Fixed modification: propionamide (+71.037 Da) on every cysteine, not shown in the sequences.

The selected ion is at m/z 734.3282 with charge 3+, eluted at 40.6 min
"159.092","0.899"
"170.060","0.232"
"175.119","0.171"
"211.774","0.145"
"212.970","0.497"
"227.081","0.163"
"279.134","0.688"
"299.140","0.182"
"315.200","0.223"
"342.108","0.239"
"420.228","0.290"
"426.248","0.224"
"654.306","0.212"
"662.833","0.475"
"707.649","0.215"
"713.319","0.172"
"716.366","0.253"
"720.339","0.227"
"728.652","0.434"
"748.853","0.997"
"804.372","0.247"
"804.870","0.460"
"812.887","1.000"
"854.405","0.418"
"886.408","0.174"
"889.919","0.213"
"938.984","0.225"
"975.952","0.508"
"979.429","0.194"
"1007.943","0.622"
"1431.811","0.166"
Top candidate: WGDAM(ox)QGDQELDQERPPGR (high)
Backbone bonds with an ion: 10 of 18
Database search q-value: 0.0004
Observed mass: 2199.963 Da
Residues whose order the peaks leave open: D3-A4, Q9-D12, Q13-R15, P16-G18
Interpreted peaks: immonium W 159.092; y1 175.119; y7(2+) 420.228; y4 426.248; y11(2+) 662.833; y12(2+) 720.339; prec-NH3(3+) 728.652; y13(2+) 748.853; y14-NH3(2+) 804.372; y14-NH3(2+) isotope 804.870; y14(2+) 812.887; y15-CH4SO(2+) 854.405; y15(2+) 886.408; y18-CH4SO(2+) 975.952; y17(2+) 979.429; y18(2+) 1007.943

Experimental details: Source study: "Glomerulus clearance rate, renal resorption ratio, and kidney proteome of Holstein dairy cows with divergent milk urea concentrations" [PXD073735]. Source species: Bos taurus. Conditions of this sample: strain: German Holstein; material: kidney cortex and medulla; medium: total mixed ration, 15% crude protein. enzyme=trypsin. Data acquired on Q Exactive HF.